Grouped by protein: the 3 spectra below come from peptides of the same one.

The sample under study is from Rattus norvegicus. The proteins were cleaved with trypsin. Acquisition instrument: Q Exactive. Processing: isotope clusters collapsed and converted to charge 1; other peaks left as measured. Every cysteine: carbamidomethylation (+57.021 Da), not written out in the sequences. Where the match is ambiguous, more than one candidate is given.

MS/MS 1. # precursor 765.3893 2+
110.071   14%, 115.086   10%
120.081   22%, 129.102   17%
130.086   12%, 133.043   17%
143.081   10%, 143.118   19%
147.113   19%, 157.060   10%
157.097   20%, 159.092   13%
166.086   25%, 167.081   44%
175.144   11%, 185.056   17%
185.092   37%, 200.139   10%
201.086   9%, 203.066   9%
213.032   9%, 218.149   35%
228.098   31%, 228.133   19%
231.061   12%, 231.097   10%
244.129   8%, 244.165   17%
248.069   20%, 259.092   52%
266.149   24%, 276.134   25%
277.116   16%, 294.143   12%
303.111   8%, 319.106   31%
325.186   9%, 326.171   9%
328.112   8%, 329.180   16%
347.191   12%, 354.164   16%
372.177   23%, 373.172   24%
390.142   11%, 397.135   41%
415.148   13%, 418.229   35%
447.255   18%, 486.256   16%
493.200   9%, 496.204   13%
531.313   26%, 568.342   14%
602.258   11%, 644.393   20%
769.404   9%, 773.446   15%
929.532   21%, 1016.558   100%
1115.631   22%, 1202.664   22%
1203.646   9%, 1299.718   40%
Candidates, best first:
- DDPSVSK[Formyl]EILAEAK | 0.90
Fragment matches: 129.102 is y1-H2O, 130.086 is y1-NH3, 147.113 is y1, 200.139 is y2-H2O, 203.066 is a2, 218.149 is y2, 231.061 is b2, 328.112 is b3, 329.180 is y3-H2O, 347.191 is y3, 373.172 is internal SK[Formyl]E, 397.135 is b4-H2O, 415.148 is b4, 418.229 is y4, 486.256 is internal SK[Formyl]EI, 496.204 is b5-H2O, 531.313 is y5, 644.393 is y6, 773.446 is y7, 929.532 is y8, 1016.558 is y9, 1115.631 is y10, 1202.664 is y11, 1299.718 is y12

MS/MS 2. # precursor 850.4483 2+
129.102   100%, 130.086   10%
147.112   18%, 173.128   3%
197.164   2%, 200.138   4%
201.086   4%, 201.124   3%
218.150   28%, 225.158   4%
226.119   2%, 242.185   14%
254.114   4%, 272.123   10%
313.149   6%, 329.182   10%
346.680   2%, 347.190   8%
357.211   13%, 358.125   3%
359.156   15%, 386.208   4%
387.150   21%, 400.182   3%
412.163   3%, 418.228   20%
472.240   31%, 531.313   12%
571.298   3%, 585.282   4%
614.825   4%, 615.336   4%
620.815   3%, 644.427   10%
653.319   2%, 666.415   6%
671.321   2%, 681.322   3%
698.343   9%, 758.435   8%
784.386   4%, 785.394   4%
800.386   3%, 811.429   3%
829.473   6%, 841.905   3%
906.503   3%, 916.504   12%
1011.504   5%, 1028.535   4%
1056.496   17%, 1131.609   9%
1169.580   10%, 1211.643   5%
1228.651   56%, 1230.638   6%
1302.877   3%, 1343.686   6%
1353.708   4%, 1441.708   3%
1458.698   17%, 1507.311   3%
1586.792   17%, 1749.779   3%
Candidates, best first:
- LKDDPSQSANLLAEAK | 0.99
Fragment matches: 129.102 is y1-H2O, 130.086 is y1-NH3, 147.112 is y1, 200.138 is y2-H2O, 201.086 is internal AE, 201.124 is y2-NH3, 218.150 is y2, 225.158 is b2-NH3, 242.185 is b2, 254.114 is internal AEA-H2O, 272.123 is internal AEA, 313.149 is internal PSQ, 329.182 is y3-H2O, 347.190 is y3, 357.211 is b3, 359.156 is internal KDD, 400.182 is internal PSQS, 418.228 is y4, 472.240 is b4, 531.313 is y5, 585.282 is b11++, 614.825 is y12++, 758.435 is y7, 784.386 is b7, 785.394 is y15-NH3++, 829.473 is y8, 916.504 is y9, 1056.496 is b10, 1131.609 is y11, 1169.580 is b11, 1211.643 is y12-NH3, 1228.651 is y12, 1343.686 is y13, 1353.708 is b13, 1458.698 is y14, 1586.792 is y15

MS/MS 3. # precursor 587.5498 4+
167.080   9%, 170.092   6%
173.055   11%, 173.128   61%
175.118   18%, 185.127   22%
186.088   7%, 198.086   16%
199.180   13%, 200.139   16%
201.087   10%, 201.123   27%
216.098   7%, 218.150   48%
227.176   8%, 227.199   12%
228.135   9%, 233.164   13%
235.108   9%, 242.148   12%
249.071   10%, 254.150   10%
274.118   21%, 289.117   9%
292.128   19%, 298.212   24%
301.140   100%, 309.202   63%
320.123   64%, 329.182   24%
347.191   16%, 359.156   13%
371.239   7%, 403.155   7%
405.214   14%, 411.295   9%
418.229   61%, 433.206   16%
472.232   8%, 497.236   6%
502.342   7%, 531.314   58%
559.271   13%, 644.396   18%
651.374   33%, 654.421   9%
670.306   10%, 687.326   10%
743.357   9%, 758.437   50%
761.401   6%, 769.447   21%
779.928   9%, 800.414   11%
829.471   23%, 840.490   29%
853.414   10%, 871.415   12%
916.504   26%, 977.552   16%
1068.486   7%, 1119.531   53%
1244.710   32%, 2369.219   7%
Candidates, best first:
- N[Deamidated]GFIQSLKDDPSQSANLLAEAK | 0.98
Fragment matches: 173.055 is b2, 200.139 is y2-H2O, 201.123 is y2-NH3, 218.150 is y2, 292.128 is a3, 298.212 is internal LLA, 320.123 is b3, 329.182 is y3-H2O, 347.191 is y3, 359.156 is internal KDD, 405.214 is a4, 418.229 is y4, 433.206 is b4, 531.314 is y5, 644.396 is y6, 758.437 is y7, 829.471 is y8, 916.504 is y9, 1119.531 is b10

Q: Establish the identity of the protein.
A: Immunoglobulin G-binding protein A (spa, P38507, Staphylococcus aureus).

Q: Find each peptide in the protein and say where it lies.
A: NGFIQSLKDDPSQSANLLAEAK (181-202), LKDDPSQSANLLAEAK (187-202), DDPSVSKEILAEAK (305-318).

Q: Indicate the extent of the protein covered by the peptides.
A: Out of 508 residues, 36; that is 7%.